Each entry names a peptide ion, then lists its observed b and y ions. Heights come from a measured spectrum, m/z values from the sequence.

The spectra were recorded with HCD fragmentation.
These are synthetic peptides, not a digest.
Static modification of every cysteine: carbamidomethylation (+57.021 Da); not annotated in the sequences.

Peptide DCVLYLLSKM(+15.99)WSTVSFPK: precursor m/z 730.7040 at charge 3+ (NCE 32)
1. 147.113 <234> y1
2. 244.166 <836> y2
3. 276.065 <1000> b2
4. 375.133 <593> b3
5. 391.234 <193> y3
6. 478.266 <197> y4
7. 488.217 <174> b4
8. 549.768 <34> y9 2+
9. 577.334 <71> y5
10. 613.816 <122> y10 2+
11. 651.281 <83> b5
12. 657.332 <210> y11 2+
13. 678.382 <154> y6
14. 713.874 <232> y12 2+
15. 764.365 <55> b6
16. 765.414 <255> y7
17. 770.416 <281> y13 2+
18. 851.947 <303> y14 2+
19. 908.489 <411> y15 2+
20. 951.493 <249> y8
21. 958.023 <174> y16 2+
22. 1098.529 <198> y9
23. 1226.624 <62> y10
24. 1313.656 <124> y11
25. 1426.740 <66> y12

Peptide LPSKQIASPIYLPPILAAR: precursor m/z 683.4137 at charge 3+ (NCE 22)
1. 175.119 <8> y1
2. 211.144 <27> b2
3. 246.156 <4> y2
4. 298.176 <14> b3
5. 317.193 <4> y3
6. 320.711 <6> y6 2+
7. 369.237 <690> y7 2+
8. 413.245 <6> b8 2+
9. 425.779 <56> y8 2+
10. 430.277 <7> y4
11. 461.771 <58> b9 2+
12. 507.311 <12> y9 2+
13. 518.313 <116> b10 2+
14. 554.330 <12> b5
15. 599.845 <395> b11 2+
16. 612.379 <77> y11 2+
17. 640.414 <103> y6
18. 656.387 <502> b12 2+
19. 667.414 <17> b6
20. 704.914 <35> b13 2+
21. 737.467 <1000> y7
22. 825.483 <58> b8
23. 850.551 <91> y8
24. 1013.614 <98> y9
25. 1035.620 <47> b10
26. 1126.698 <8> y10
27. 1198.683 <56> b11
28. 1311.767 <114> b12

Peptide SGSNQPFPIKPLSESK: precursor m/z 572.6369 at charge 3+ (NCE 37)
1. 145.061 <326> b2
2. 147.113 <99> y1
3. 232.093 <99> b3
4. 234.145 <330> y2
5. 330.682 <65> y6 2+
6. 346.136 <83> b4
7. 363.187 <16> y3
8. 394.729 <62> y7 2+
9. 450.219 <184> y4
10. 451.271 <7> y8 2+
11. 474.194 <78> b5
12. 499.798 <515> y9 2+
13. 563.304 <68> y5
14. 571.247 <19> b6
15. 573.332 <142> y10 2+
16. 621.858 <96> y11 2+
17. 660.356 <1000> y6
18. 685.888 <4> y12 2+
19. 718.315 <11> b7
20. 742.909 <4> y13 2+
21. 785.399 <3> b15 2+
22. 786.425 <9> y14 2+
23. 788.451 <269> y7
24. 814.936 <6> y15 2+
25. 901.535 <72> y8
26. 928.452 <4> b9
27. 998.588 <421> y9
28. 1145.656 <56> y10
29. 1242.709 <82> y11

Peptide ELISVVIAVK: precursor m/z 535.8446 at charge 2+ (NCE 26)
1. 147.113 <86> y1
2. 243.134 <487> b2
3. 246.181 <51> y2
4. 317.218 <105> y3
5. 356.218 <59> b3
6. 414.781 <98> y8 2+
7. 430.302 <135> y4
8. 529.371 <777> y5
9. 628.439 <348> y6
10. 715.471 <1000> y7
11. 825.508 <47> b8
12. 828.555 <495> y8